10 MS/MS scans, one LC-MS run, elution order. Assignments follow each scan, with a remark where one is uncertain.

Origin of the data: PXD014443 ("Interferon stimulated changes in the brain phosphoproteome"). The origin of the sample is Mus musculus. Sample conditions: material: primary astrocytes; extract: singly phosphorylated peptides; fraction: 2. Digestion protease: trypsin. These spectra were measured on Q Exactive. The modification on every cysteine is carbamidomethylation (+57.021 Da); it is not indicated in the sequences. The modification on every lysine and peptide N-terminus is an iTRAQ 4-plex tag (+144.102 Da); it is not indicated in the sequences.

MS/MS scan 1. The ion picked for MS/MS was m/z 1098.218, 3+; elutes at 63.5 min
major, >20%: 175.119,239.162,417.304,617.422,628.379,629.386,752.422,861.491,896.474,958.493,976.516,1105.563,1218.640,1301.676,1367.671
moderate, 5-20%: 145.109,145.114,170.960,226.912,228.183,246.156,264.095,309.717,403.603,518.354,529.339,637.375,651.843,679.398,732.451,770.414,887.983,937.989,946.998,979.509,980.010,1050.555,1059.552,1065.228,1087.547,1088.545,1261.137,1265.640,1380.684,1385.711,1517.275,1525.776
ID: KPDGVKESTESSNTT[+79.9663]IEDEDVKAR with an M+1 precursor
Certainty: high
Could also be: KPDGVKESTESSNT[+79.9663]TIEDEDVKAR with an M+1 precursor [very low]
Chemical formula: C123[13C]12H228N35[15N]4O53P; Theoretical neutral mass: 3290.6366 Da; Explained intensity: 70%; Organism: Mus musculus; Residues the ladder does not order: P2-D3, G4-K6, E7-S8, T9-E10, S11-N13
What each peak is, taking the likeliest candidate:
ion	m/z
intact tag	145.109
y1	175.119
y2	246.156
b1	417.304
y3	518.354
b6^2	529.339
y4	617.422
b3	629.386
b8^2	637.375
y5	732.451
b10^2	752.422
int PDGVKE	770.414
y6	861.491
b13^2	896.474
b14-H2O^2	937.989
b14^2	946.998
y7	976.516
parent-H3PO4^3	1065.228
y8-H2O	1087.547
y8-H2O 13C	1088.545
y8	1105.563
y9	1218.640
y10-H3PO4	1301.676

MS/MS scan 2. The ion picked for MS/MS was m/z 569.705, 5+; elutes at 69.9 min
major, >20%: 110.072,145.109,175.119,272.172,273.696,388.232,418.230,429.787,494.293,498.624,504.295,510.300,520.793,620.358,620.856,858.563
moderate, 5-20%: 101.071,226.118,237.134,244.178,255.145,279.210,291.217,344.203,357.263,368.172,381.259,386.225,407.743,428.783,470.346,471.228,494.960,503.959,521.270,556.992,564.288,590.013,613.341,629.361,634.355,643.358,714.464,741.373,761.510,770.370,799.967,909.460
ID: ATAPQTQHVS[+79.9663]PMRQVEPPTKK with an M+1 precursor
Certainty: low
Could also be: ATAPQT[+79.9663]QHVSPMRQVEPPTKK with an M+1 precursor [very low]
Organism: Mus musculus
What each peak is, taking the likeliest candidate:
ion	m/z
immonium Q	101.071
immonium H	110.072
intact tag	145.109
y2-NH3^2	273.696
y1	291.217
y4^2	381.259
b3	388.232
y5^2	429.787
b5	613.341
int PMRQVE	741.373
y4	761.510
y11^2	799.967
y5	858.563

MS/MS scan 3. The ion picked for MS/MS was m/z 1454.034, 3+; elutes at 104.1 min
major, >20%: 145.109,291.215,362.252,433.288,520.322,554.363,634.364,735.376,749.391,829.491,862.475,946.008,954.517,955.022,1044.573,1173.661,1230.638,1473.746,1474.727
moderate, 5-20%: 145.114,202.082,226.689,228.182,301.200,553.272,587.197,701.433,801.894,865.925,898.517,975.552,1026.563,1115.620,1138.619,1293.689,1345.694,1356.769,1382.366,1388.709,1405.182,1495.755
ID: HKFQSQADQDQQASGLQS[+79.9663]PPSRDLS[+79.9663]PTLLDNSAAK with an M+2 precursor
Certainty: moderate
Could also be: HKFQSQADQDQQAS[+79.9663]GLQSPPSRDLS[+79.9663]PTLLDNSAAK with an M+2 precursor [very low]; HKFQSQADQDQQASGLQS[+79.9663]PPS[+79.9663]RDLSPTLLDNSAAK with an M+2 precursor [very low]
Organism: Mus musculus
What each peak is, taking the likeliest candidate:
ion	m/z
intact tag	145.109
int NS	202.082
y1	291.215
y2	362.252
y3	433.288
y4	520.322
int PPSRD	553.272
b2	554.363
y5	634.364
b3	701.433
y6	749.391
b4	829.491
y7	862.475
b5-H2O	898.517
y17-H3PO4^2	954.517
y17-H3PO4^2 13C	955.022
y8	975.552
b6-H2O	1026.563
b6	1044.573
b7	1115.620
y10	1173.661
b8	1230.638

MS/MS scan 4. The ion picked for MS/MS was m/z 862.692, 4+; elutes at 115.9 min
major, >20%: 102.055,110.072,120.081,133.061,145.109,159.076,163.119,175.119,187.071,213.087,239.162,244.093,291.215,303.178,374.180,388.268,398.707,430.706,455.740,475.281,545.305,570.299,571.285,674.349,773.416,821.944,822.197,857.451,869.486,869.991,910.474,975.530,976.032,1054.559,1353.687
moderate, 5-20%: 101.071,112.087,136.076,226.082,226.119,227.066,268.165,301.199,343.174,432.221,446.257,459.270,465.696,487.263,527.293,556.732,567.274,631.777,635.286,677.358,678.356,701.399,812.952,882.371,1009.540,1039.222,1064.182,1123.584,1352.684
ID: M[+15.9949]DIDRS[+79.9663]PGLLGTPDLKTQNVHVEIEQR with an M+2 precursor
Certainty: very high
Could also be: none in contention
Chemical formula: C138[13C]6H242N41[15N]2O50PS; Theoretical neutral mass: 3444.7316 Da; Explained intensity: 54%; Residues the ladder does not order: M1-D4, R5-G8, G11-T12, P13-D14, T17-Q18
What each peak is:
ion	m/z
immonium Q	101.071
immonium E	102.055
immonium H	110.072
immonium R-NH3	112.087
intact tag	145.109
y1	175.119
int PGL	268.165
y2	303.178
b2-CH4SO	343.174
b6-H3PO4^2	430.706
y3	432.221
y7^2	455.740
y4-H2O	527.293
y4	545.305
b8^2	556.732
b4-CH4SO	571.285
b4	635.286
y5	674.349
y6	773.416
y12^2	812.952
y13^2	869.486
y13^2 13C	869.991
y7	910.474
y15^2	975.530
y15^2 13C	976.032
y8	1009.540
y17^2	1054.559
y9	1123.584
y11	1352.684
y11 13C	1353.687

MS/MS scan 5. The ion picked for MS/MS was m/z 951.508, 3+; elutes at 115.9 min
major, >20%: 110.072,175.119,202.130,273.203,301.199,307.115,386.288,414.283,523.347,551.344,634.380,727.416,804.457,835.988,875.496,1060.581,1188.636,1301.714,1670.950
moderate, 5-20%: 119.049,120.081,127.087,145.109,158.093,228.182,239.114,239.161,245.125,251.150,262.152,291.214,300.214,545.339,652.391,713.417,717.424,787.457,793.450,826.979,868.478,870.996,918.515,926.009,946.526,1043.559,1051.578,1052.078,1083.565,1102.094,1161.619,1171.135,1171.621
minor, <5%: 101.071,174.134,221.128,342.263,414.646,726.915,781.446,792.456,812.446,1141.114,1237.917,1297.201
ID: GVLHTFSQS[+79.9663]PKLQNAASATALVSR with an M+1 precursor
Certainty: moderate
Could also be: GVLHTFS[+79.9663]QSPKLQNAASATALVSR with an M+1 precursor [very low]
Organism: Mus musculus
What each peak is, taking the likeliest candidate:
ion	m/z
immonium Q	101.071
immonium H	110.072
immonium F	120.081
intact tag	145.109
y1-NH3	158.093
a1	174.134
y1	175.119
b1	202.130
int HT	239.114
y2-NH3	245.125
int LH	251.150
y2	262.152
a2	273.203
b2	301.199
a3	386.288
b3	414.283
a4	523.347
y5	545.339
b4	551.344
b5-H2O	634.380
b5	652.391
y7	717.424
b11-H3PO4^2	726.915
b11-H3PO4^2 13C	727.416
b6-H2O	781.446
y14^2	787.457
y8	804.457
y15-H2O^2	826.979
y15^2	835.988
b7-H2O	868.478
y9	875.496
parent-H3PO4^3	918.515
y10	946.526
y11-NH3	1043.559
y19-H3PO4^2	1051.578
y19-H3PO4^2 13C	1052.078
y11	1060.581
b9-H3PO4	1083.565
y20-H3PO4^2	1102.094
y12-NH3	1171.621
y12	1188.636
y13	1301.714
y15	1670.950

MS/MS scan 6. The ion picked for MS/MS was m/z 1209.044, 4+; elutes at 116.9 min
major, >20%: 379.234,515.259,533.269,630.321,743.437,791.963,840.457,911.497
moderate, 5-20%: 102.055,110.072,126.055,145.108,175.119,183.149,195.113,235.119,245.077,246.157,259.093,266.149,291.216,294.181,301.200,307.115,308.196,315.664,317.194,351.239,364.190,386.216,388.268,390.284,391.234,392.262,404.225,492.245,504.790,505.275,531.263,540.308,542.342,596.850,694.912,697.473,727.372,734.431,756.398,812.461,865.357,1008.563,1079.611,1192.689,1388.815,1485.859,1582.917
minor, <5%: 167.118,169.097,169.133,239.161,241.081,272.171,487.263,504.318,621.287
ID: TASEPPLAPPVS[+79.9663]EEEDEEEEEEEDDNEPPPVIAPRPEHTK with an M+1 precursor
Certainty: moderate
Could also be: TASEPPLAPPVS[+79.9663]EEEDEEEEEEEDDN[+0.9840]EPPPVIAPRPEHTK [very low]
Organism: Mus musculus
What each peak is, taking the likeliest candidate:
ion	m/z
immonium E	102.055
immonium H	110.072
intact tag	145.108
int PP-CO	167.118
int AP	169.097
int PP	195.113
int EE-H2O	241.081
int ED	245.077
b1	246.157
int EE	259.093
int APP	266.149
y1	291.216
int PPV	294.181
int PPL	308.196
b2	317.194
int PPLA	379.234
b3-H2O	386.216
int PPPV	391.234
y2	392.262
b3	404.225
int PPPVI	504.318
y7^2	504.790
a4	505.275
b4-H2O	515.259
b4	533.269
y8^2	540.308
y9^2	596.850
b5	630.321
y11^2	694.912
b6	727.372
y12-H2O^2	734.431
y12^2	743.437
y13^2	791.963
a7	812.461
b7	840.457
b8	911.497
y8	1079.611
y9	1192.689
y11	1388.815
y12	1485.859
y13	1582.917

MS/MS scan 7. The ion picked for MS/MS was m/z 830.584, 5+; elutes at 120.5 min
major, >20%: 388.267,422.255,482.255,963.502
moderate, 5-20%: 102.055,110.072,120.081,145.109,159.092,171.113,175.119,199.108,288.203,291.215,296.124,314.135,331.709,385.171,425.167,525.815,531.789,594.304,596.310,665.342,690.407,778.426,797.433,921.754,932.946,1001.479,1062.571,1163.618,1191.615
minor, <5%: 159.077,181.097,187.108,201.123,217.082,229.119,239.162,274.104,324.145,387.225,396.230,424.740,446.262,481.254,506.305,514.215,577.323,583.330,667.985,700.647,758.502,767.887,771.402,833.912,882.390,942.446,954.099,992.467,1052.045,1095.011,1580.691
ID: REFITGDVEPTDAESAWHS[+79.9663]ENEEEDKLAGDMK with an M+1 precursor
Certainty: high
Could also be: REFITGDVEPTDAES[+79.9663]AWHSENEEEDKLAGDMK with an M+1 precursor [very low]
Chemical formula: C165[13C]9H268N44[15N]3O66PS; Theoretical neutral mass: 4146.8731 Da; Explained intensity: 80%; Organism: Mus musculus; Residues the ladder does not order: R1-F3, P10-W17, H18-E20, N21-E24, G29-D30
What each peak is, taking the likeliest candidate:
ion	m/z
immonium E	102.055
immonium H	110.072
immonium F	120.081
intact tag	145.109
int TG	159.077
immonium W	159.092
int PT-CO	171.113
int PT-H2O	181.097
int PT	199.108
int VE-CO	201.123
int TD	217.082
int VE	229.119
int TGD	274.104
y1	291.215
int PTD-H2O	296.124
int PTD	314.135
int WH	324.145
int PTDA	385.171
b5-H2O^2	387.225
b5^2	396.230
y2	422.255
b6^2	424.740
b7^2	482.255
int PTDAE	514.215
y7^2	525.815
b8^2	531.789
b3	577.323
y8^2	583.330
y4	594.304
b9^2	596.310
y5	665.342
b4	690.407
y15^3	700.647
y11-H2O^2	767.887
y6	778.426
y12^2	833.912
y14-H3PO4^2	932.946
b7	963.502
y15-H3PO4^2	1001.479
b8	1062.571
a9	1163.618
b9	1191.615

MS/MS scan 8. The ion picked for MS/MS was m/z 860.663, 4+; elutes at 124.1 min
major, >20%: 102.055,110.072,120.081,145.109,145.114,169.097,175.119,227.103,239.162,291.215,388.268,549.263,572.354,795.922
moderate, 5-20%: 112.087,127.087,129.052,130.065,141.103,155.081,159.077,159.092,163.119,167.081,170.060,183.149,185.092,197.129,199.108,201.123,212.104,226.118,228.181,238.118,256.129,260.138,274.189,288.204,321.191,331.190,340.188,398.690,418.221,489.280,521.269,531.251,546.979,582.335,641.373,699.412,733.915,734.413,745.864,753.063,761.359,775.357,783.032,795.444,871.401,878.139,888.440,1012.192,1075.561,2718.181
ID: WSMPELAEVEENKKM[+15.9949]S[+79.9663]QPGS[+79.9663]PSPK with an M+1 precursor
Certainty: moderate
Could also be: WSMPELAEVEEN[+0.9840]KKM[+15.9949]S[+79.9663]QPGS[+79.9663]PSPK [very low]
Organism: Mus musculus
What each peak is, taking the likeliest candidate:
ion	m/z
immonium E	102.055
intact tag	145.109
immonium W	159.092
y1-NH3	274.189
y1	291.215
y5-H3PO4^2	321.191
b1	331.190
int PEL	340.188
y2	388.268
y6^2	398.690
b2	418.221
a3	521.269
b3-H2O	531.251
b3	549.263
y4	572.354
y5-H3PO4	641.373
b5	775.357
y7-H3PO4	795.444
b6	888.440

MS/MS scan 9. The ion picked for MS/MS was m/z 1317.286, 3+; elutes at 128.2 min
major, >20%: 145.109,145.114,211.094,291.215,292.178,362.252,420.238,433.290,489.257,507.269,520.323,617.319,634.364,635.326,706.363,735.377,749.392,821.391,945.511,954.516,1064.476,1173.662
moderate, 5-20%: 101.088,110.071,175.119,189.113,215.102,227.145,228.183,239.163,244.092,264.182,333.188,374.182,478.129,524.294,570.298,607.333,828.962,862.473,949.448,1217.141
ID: FQSQADQDQQASGLQS[+79.9663]PPSRDLS[+79.9663]PTLLDNSAAK with an M+1 precursor
Certainty: moderate
Could also be: FQSQADQDQQAS[+79.9663]GLQSPPSRDLS[+79.9663]PTLLDNSAAK with an M+1 precursor [very low]; FQSQADQDQQASGLQS[+79.9663]PPS[+79.9663]RDLSPTLLDNSAAK with an M+1 precursor [very low]
Organism: Mus musculus
What each peak is, taking the likeliest candidate:
ion	m/z
intact tag	145.109
int DQ	244.092
a1	264.182
y1	291.215
b1	292.178
y2	362.252
b2	420.238
y3	433.290
b3-H2O	489.257
b3	507.269
y4	520.323
a4	607.333
b4-H2O	617.319
y5	634.364
b4	635.326
b5	706.363
y6	749.392
b6	821.391
y7	862.473
b7	949.448
y17-H3PO4^2	954.516
b8	1064.476
y10	1173.662

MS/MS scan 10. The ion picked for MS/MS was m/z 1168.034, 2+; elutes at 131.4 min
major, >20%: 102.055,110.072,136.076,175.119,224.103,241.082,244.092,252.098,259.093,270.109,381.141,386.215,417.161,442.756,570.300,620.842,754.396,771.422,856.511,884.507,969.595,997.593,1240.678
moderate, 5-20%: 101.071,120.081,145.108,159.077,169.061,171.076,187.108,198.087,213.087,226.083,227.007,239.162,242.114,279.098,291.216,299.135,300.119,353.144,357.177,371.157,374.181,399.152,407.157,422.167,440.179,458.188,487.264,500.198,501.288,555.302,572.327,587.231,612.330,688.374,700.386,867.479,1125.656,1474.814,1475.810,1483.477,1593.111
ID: RAEAQALLQDYVSTQS[+79.9663]AEE with an M+2 precursor
Certainty: low
Could also be: RAEAQALLQDYVS[+79.9663]TQSAEE with an M+2 precursor [very low]; RAEAQALLQDYVST[+79.9663]QSAEE with an M+2 precursor [very low]
What each peak is, taking the likeliest candidate:
ion	m/z
immonium Q	101.071
immonium E	102.055
immonium Y	136.076
intact tag	145.108
y2-H2O	259.093
int LQD	357.177
int QDY	407.157
y4-H3PO4	417.161
b3	501.288
b4-NH3	555.302
b4	572.327
b10-NH3^2	612.330
b10^2	620.842
b5	700.386
b6-NH3	754.396
b6	771.422
a7	856.511
b7-NH3	867.479
b7	884.507
a8	969.595
b8	997.593
b9	1125.656
b10	1240.678